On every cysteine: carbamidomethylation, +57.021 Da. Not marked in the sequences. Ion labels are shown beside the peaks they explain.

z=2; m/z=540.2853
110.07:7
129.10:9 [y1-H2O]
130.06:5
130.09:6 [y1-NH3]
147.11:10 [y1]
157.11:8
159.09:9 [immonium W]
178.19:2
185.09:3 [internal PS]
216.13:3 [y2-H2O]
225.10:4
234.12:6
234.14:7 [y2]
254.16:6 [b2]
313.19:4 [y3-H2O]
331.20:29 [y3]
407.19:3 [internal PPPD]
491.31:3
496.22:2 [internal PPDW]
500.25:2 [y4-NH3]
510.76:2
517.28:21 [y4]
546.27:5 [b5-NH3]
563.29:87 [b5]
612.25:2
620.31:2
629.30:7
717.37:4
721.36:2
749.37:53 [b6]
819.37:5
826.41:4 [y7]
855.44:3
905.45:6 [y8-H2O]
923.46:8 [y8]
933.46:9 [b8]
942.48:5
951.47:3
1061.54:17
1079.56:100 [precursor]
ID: RPPPDWPSK
Confidence: secure, 99%
Mods: none; Calculated mass: 1078.5560 Da; Mass error: +0.1 ppm; Intensity explained: 82%; Cleavages seen: 6 of 8; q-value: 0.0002

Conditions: The sample was digested using trypsin. Measurements were performed with Orbitrap Fusion Lumos as the instrument.